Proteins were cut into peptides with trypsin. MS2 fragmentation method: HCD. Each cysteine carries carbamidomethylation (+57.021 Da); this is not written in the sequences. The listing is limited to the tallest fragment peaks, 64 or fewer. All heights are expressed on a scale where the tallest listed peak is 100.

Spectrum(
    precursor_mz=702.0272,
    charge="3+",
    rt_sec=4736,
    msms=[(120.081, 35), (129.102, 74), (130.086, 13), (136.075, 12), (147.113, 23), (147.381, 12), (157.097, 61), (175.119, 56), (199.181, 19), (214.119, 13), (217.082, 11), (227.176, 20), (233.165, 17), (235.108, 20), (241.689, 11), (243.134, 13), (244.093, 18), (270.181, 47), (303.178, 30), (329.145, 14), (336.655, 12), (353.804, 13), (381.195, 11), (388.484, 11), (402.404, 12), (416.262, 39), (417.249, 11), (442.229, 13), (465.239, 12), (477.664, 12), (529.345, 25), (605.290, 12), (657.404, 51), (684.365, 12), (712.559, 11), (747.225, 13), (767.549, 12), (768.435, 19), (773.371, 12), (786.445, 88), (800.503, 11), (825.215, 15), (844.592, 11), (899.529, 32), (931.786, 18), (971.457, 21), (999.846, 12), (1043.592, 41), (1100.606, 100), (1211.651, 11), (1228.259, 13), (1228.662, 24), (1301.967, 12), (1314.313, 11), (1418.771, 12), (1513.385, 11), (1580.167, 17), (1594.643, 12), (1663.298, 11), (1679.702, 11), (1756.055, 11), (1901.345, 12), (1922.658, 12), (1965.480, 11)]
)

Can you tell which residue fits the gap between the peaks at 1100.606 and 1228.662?
The spacing of 128.056 matches glutamine (Q), whose residue mass is 128.059.

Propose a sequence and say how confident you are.
[+43.0058]-LLFSEDQQGGSLEQLLQR (99%)

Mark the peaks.
1100.606 y(10), 786.445 y(6), 129.102 a(1), 157.097 b(1), 175.119 y(1), 657.404 y(5), 270.181 b(2), 1043.592 y(9), 416.262 y(3), 120.081 imm(F), 899.529 y(7), 303.178 y(2), 529.345 y(4), 1228.662 y(11), 235.108 internal FS, 227.176 internal LL, 199.181 internal LL-28, 768.435 y(6)-18, 244.093 internal DQ, 243.134 internal LE, 417.249 b(3), 217.082 internal SE

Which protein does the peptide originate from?
SUN domain-containing protein 1 (SUN1, O94901), residues 519 to 536.

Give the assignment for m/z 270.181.
m/z 270.181 is identified as b(2), representing the first 2 residues (LL), charge 1+.